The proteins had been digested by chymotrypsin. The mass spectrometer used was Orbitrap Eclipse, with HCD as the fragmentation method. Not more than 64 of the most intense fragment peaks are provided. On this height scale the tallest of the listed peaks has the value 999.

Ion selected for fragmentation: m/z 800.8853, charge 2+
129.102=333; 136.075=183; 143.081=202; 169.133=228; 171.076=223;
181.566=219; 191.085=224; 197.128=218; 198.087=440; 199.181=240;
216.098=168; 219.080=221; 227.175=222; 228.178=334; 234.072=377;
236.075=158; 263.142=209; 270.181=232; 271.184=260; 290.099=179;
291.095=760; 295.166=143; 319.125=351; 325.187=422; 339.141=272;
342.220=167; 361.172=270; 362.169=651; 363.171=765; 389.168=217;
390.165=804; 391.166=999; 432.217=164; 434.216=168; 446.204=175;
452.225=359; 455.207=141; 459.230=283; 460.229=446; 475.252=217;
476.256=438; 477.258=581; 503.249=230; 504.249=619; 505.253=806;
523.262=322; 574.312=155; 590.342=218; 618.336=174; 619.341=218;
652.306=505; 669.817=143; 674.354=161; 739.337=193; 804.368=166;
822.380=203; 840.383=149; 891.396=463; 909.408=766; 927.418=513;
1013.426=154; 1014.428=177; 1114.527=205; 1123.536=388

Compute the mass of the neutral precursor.
1599.756 Da = 2 × (m/z − 1.00728).

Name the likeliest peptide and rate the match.
NSHLAESTSPVQSML
Confidence: very strong

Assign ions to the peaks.
263.142 y2+ | 325.187 int(PVQ) | 339.141 b3+ | 389.168 int(AEST) | 434.216 b4-H2O+ | 446.204 int(VQSM) | 452.225 b4+ | 455.207 b9-H2O++ | 505.253 b5-H2O+ | 523.262 b5+ | 652.306 b6+ | 669.817 b13++ | 674.354 y6+ | 739.337 b7+ | 822.380 b8-H2O+ | 840.383 b8+ | 909.408 b9-H2O+ | 927.418 b9+ | 1123.536 b11+